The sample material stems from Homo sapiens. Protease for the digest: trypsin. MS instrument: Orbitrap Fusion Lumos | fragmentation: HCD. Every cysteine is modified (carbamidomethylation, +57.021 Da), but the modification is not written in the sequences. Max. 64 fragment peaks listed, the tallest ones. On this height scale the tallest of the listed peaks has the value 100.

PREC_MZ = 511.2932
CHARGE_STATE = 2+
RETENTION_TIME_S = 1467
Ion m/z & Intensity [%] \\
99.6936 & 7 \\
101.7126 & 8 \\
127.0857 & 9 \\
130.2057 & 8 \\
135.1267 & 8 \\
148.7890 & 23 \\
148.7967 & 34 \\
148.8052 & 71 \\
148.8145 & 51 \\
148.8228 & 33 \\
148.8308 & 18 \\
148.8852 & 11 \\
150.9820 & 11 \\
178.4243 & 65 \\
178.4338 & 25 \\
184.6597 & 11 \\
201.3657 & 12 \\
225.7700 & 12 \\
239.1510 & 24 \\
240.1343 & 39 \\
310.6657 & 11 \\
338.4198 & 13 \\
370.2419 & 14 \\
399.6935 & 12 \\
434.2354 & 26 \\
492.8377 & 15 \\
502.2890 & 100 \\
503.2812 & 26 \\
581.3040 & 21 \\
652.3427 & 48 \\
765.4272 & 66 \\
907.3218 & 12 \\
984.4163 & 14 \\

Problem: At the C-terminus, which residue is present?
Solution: Arginine, symbol R.

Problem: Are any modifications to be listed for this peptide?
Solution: The answer is no.

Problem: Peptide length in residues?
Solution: 9 residues in total.

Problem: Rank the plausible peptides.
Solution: QKIAFSATR
Match probability: 99%

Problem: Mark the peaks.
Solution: 434.2354: y4; 581.3040: y5 +F; 652.3427: y6 +A; 765.4272: y7 +I; 370.2419: b3 +QKI; 239.1510: b2-H2O; 240.1343: b2-NH3; 502.2890: p-H2O++

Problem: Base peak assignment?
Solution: The peak at m/z 502.2890 is p-H2O++: the whole peptide after loss of water.

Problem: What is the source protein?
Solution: Complement C1q subcomponent subunit B (C1QB, P02746), residues 120 to 128.